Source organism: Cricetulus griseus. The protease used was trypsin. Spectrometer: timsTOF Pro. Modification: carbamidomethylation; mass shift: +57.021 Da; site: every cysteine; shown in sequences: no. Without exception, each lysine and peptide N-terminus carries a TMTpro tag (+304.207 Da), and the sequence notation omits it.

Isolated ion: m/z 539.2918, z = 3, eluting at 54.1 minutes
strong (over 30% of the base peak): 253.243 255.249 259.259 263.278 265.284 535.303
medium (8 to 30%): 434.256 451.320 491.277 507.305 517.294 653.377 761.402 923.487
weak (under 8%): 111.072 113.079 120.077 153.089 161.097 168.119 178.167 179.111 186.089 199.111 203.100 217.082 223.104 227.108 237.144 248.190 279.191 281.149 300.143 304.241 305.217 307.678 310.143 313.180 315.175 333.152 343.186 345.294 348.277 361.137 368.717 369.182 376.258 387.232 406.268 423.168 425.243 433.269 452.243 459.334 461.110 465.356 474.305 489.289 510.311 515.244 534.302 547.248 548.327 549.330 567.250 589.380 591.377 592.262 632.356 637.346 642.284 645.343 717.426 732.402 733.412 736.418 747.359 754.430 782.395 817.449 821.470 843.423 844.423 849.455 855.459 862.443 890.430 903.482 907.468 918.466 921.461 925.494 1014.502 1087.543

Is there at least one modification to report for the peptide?
No.

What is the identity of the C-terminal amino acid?
K (lysine).

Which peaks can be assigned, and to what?
m/z 451.320: y1+
m/z 653.377: y3+
m/z 754.430: y4+
m/z 855.459: y5+
m/z 434.256: b1+
m/z 535.303: b2+
m/z 632.356: b3+
m/z 761.402: b4+
m/z 862.443: b5+
m/z 736.418: y4-H2O+
m/z 368.717: y4-H2O++
m/z 517.294: b2-H2O+
m/z 844.423: b5-H2O+
m/z 406.268: a1+
m/z 507.305: a2+

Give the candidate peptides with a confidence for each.
ETPETTDSK (99%)

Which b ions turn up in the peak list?
b1, b2, b3, b4 and b5.

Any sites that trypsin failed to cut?
None present.

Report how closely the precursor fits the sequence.
-3.8 ppm, based on a calculated m/z of 539.2939.

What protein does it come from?
17S U2 SnRNP complex component HTATSF1 (Htatsf1, A0A9J7K1F7), residues 105 to 113 (not unique: other genes encoding it, 2).